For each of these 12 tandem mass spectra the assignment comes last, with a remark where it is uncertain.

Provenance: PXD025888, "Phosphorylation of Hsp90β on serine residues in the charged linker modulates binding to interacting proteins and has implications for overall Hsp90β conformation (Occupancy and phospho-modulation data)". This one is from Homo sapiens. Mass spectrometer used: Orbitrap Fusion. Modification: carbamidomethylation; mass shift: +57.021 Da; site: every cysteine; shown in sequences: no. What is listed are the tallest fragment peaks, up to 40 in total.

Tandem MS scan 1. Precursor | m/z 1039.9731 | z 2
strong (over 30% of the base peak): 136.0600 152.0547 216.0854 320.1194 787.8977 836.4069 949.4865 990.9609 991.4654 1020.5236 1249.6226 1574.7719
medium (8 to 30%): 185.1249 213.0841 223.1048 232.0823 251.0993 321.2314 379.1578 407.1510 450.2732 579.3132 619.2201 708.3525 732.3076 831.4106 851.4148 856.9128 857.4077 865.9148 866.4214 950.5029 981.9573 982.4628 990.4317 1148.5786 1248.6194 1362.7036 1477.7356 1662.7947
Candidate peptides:
1) SYS[Phospho]SPDITQAIQEEEK[Label:13C(6)15N(2)]R[Label:13C(6)15N(4)] - likely, 75%
2) SYSS[Phospho]PDITQAIQEEEK[Label:13C(6)15N(2)]R[Label:13C(6)15N(4)] - long shot, 20%
What each peak is (first sequence):
  185.1249 y1
  321.2314 y2
  450.2732 y3
  579.3132 y4
  708.3525 y5
  836.4069 y6
  949.4865 y7
  1020.5236 y8
  1148.5786 y9
  1249.6226 y10
  1362.7036 y11
  1477.7356 y12
  1574.7719 y13
  787.8977 y13^2
  831.4106 y14^2
  251.0993 b2
  865.9148 y15-H3PO4^2
  320.1194 b3-H3PO4
  407.1510 b4-H3PO4
  619.2201 b6-H3PO4
  732.3076 b7-H3PO4
  223.1048 a2
  990.9609 precursor-H3PO4^2
  213.0841 PD internal
  866.4214 y15-H3PO4^2 13C
  950.5029 y7 13C
  991.4654 precursor-H3PO4^2 13C

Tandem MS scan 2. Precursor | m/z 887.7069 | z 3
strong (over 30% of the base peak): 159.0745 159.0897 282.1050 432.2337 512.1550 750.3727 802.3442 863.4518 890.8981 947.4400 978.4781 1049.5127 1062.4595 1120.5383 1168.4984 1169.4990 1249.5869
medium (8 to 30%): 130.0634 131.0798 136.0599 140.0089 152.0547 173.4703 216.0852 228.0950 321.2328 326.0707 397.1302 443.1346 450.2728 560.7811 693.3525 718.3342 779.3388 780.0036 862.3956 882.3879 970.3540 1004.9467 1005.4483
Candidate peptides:
1) SAS[Phospho]PDDDLGSSNWEAADLGNEER[Label:13C(6)15N(4)]K[Label:13C(6)15N(2)] - near certain, 98%
What each peak is:
  321.2328 y2
  450.2728 y3
  693.3525 y5
  750.3727 y6
  863.4518 y7
  432.2337 y7^2
  978.4781 y8
  1049.5127 y9
  1120.5383 y10
  560.7811 y10^2
  1249.5869 y11
  718.3342 y12^2
  862.3956 y15^2
  890.8981 y16^2
  947.4400 y17^2
  1004.9467 y18^2
  1062.4595 y19^2
  1168.4984 y21^2
  779.3388 y21^3
  159.0745 b2
  326.0707 b3
  882.3879 y16-NH3^2
  228.0950 b3-H3PO4
  131.0798 a2
  443.1346 PDDD internal
  159.0897 Imm-W
  1005.4483 y18^2 13C

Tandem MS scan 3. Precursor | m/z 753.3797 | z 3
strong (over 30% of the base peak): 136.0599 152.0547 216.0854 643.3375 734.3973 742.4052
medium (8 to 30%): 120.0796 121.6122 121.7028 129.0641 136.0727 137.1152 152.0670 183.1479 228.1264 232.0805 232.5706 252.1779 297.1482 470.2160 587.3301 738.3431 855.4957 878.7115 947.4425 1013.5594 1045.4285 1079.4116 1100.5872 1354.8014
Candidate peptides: none found

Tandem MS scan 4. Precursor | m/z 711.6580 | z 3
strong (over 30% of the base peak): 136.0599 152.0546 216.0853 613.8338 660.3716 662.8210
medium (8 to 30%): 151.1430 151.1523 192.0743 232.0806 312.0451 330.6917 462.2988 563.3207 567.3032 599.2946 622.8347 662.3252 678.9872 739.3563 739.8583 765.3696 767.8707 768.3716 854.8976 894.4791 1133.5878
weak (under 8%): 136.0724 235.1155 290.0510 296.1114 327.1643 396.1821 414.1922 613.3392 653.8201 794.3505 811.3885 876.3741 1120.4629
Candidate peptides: no reliable match

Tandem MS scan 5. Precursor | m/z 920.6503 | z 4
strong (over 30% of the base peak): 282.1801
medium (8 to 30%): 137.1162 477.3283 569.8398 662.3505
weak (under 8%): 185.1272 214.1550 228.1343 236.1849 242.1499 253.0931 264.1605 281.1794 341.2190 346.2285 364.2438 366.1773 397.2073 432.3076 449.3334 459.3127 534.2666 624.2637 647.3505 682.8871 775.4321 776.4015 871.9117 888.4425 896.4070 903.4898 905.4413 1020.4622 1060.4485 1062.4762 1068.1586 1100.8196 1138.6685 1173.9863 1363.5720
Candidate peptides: not identified

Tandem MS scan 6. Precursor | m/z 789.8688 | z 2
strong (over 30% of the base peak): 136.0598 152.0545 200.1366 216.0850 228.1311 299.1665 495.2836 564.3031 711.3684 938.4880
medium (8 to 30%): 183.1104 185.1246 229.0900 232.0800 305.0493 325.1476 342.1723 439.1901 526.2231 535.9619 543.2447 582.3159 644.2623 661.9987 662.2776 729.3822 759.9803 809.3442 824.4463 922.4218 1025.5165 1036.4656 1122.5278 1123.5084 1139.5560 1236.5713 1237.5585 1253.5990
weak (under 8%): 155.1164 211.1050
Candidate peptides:
1) NLNNSNLFS[Phospho]PVNR[Label:13C(6)15N(4)] - near certain, 99%
What each peak is:
  185.1246 y1
  299.1665 y2
  495.2836 y4
  662.2776 y5
  809.3442 y6
  922.4218 y7
  1036.4656 y8
  1123.5084 y9
  1237.5585 y10
  228.1311 b2
  342.1723 b3
  543.2447 b5
  564.3031 y5-H3PO4
  644.2623 y5-H2O
  711.3684 y6-H3PO4
  824.4463 y7-H3PO4
  938.4880 y8-H3PO4
  1025.5165 y9-H3PO4
  1139.5560 y10-H3PO4
  1253.5990 y11-H3PO4
  211.1050 b2-NH3
  325.1476 b3-NH3
  439.1901 b4-NH3
  526.2231 b5-NH3
  200.1366 a2
  229.0900 NN internal

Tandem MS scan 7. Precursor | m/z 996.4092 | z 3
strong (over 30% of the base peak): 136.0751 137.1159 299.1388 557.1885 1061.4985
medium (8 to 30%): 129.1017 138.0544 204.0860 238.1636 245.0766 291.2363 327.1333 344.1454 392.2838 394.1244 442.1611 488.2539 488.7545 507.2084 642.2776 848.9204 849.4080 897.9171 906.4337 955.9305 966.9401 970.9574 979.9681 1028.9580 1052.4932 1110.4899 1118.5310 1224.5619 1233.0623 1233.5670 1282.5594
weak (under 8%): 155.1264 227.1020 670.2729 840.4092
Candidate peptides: unknown

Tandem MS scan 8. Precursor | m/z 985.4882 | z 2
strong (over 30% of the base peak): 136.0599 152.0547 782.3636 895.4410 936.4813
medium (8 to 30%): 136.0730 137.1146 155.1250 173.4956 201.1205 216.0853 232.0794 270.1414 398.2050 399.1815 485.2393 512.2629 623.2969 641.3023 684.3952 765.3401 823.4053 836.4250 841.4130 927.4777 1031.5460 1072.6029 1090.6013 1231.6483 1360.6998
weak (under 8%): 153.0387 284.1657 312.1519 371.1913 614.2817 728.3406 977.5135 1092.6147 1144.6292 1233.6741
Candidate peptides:
1) SLS[Phospho]ELESLK[Label:13C(6)15N(2)]LPAESNEK[Label:13C(6)15N(2)] - near certain, 98%
What each peak is:
  155.1250 y1
  284.1657 y2
  398.2050 y3
  485.2393 y4
  614.2817 y5
  782.3636 y7
  895.4410 y8
  1031.5460 y9
  1144.6292 y10
  1231.6483 y11
  1360.6998 y12
  201.1205 b2
  137.1146 y1-H2O
  765.3401 y7-NH3
  836.4250 y15-H3PO4^2
  270.1414 b3-H3PO4
  399.1815 b4-H3PO4
  512.2629 b5-H3PO4
  641.3023 b6-H3PO4
  728.3406 b7-H3PO4
  841.4130 b8-H3PO4
  977.5135 b9-H3PO4
  1090.6013 b10-H3PO4
  936.4813 precursor-H3PO4^2

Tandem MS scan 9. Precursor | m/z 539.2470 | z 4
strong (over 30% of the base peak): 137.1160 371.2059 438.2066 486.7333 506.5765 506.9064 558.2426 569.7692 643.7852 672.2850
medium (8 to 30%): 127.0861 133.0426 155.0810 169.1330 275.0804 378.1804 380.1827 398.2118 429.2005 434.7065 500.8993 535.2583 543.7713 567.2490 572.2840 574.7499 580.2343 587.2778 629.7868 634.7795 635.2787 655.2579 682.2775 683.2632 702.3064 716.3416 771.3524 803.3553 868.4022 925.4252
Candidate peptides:
1) K[Label:13C(6)15N(2)]GEDEDK[Label:13C(6)15N(2)]GPPCGPVNCNEK[Label:13C(6)15N(2)] - near certain, 99%
What each peak is:
  398.2118 y3
  558.2426 y4
  672.2850 y5
  771.3524 y6
  868.4022 y7
  434.7065 y7^2
  925.4252 y8
  438.2066 b4
  567.2490 b5
  682.2775 b6
  486.7333 b9^2
  535.2583 b10^2
  643.7852 b12^2
  137.1160 y1-H2O
  655.2579 y5-NH3
  429.2005 b8-H2O^2
  634.7795 b12-H2O^2
  127.0861 GP-CO internal
  155.0810 GP internal
  275.0804 NC internal
  133.0426 Imm-C(cam)
  635.2787 b12-H2O^2 13C

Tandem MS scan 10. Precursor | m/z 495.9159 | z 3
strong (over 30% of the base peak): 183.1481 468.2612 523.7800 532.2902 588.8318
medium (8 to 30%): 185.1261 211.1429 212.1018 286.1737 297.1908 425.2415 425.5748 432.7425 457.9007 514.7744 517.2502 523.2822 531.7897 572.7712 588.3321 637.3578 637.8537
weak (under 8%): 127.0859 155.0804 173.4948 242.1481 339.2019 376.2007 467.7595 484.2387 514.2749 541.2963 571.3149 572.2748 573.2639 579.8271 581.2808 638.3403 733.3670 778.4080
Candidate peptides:
1) GGPLQALTR[Label:13C(6)15N(4)]ES[Phospho]TR[Label:13C(6)15N(4)] - very likely, 85%
2) GGPLQALT[Phospho]R[Label:13C(6)15N(4)]ESTR[Label:13C(6)15N(4)] - long shot, 10%
What each peak is (first sequence):
  185.1261 y1
  286.1737 y2
  517.2502 y8^2
  581.2808 y9^2
  457.9007 y11^3
  212.1018 b3
  637.3578 b7
  484.2387 y4-H3PO4
  376.2007 y6-H3PO4^2
  432.7425 y7-H3PO4^2
  468.2612 y8-H3PO4^2
  532.2902 y9-H3PO4^2
  572.2748 y9-H2O^2
  572.7712 y9-NH3^2
  588.8318 y10-H3PO4^2
  127.0859 GP-CO internal
  155.0804 GP internal
  183.1481 PL-CO internal
  211.1429 PL internal
  242.1481 LQ internal
  339.2019 PLQ internal
  573.2639 y9-NH3^2 13C

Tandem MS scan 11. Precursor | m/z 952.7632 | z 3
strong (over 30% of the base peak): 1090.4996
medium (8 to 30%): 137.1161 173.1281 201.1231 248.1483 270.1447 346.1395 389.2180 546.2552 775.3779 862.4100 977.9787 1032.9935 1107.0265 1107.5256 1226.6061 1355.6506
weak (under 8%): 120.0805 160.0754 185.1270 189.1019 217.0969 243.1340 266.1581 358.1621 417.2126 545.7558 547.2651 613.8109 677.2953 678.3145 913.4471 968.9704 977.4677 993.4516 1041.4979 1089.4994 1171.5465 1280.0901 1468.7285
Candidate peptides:
1) SLS[Phospho]FEMQQDELIEK[Label:13C(6)15N(2)]PMSPMQYAR[Label:13C(6)15N(4)] - very likely, 90%
2) S[Phospho]LSFEMQQDELIEK[Label:13C(6)15N(2)]PMSPMQYAR[Label:13C(6)15N(4)] - long shot, 5%
What each peak is (first sequence):
  185.1270 y1
  678.3145 y5
  775.3779 y6
  862.4100 y7
  993.4516 y8
  1090.4996 y9
  545.7558 y9^2
  1226.6061 y10
  613.8109 y10^2
  1355.6506 y11
  1468.7285 y12
  913.4471 y15^2
  977.4677 y16^2
  1041.4979 y17^2
  1107.0265 y18^2
  1171.5465 y19^2
  201.1231 b2
  968.9704 y16-NH3^2
  1032.9935 y17-NH3^2
  270.1447 b3-H3PO4
  417.2126 b4-H3PO4
  546.2552 b5-H3PO4
  677.2953 b6-H3PO4
  173.1281 a2
  243.1340 EL internal
  248.1483 EK[Label:13C(6)15N(2)]-H2O internal
  266.1581 EK[Label:13C(6)15N(2)] internal
  358.1621 DEL internal
  120.0805 Imm-F
  547.2651 b5-H3PO4 13C
  977.9787 y16^2 13C
  1107.5256 y18^2 13C

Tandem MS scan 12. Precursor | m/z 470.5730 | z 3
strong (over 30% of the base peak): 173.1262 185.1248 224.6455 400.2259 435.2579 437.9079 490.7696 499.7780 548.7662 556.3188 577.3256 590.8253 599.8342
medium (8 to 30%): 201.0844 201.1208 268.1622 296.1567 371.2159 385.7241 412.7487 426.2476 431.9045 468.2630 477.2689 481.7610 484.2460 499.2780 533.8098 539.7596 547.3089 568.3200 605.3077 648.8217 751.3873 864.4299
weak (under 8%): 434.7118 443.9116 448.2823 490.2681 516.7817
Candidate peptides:
1) [Acetyl]-ASLEVSR[Label:13C(6)15N(4)]S[Phospho]PR[Label:13C(6)15N(4)]R[Label:13C(6)15N(4)] - likely, 75%
2) [Acetyl]-ASLEVS[Phospho]R[Label:13C(6)15N(4)]SPR[Label:13C(6)15N(4)]R[Label:13C(6)15N(4)] - long shot, 20%
What each peak is (first sequence):
  185.1248 y1
  448.2823 y3
  224.6455 y3^2
  434.7118 y6^2
  484.2460 y7^2
  548.7662 y8^2
  605.3077 y9^2
  648.8217 y10^2
  201.0844 b2
  385.7241 y6-H3PO4^2
  435.2579 y7-H3PO4^2
  499.7780 y8-H3PO4^2
  539.7596 y8-H2O^2
  556.3188 y9-H3PO4^2
  599.8342 y10-H3PO4^2
  296.1567 b3-H2O
  864.4299 b8-H3PO4
  437.9079 precursor-H3PO4^3
  173.1262 SL-CO internal
  201.1208 SL internal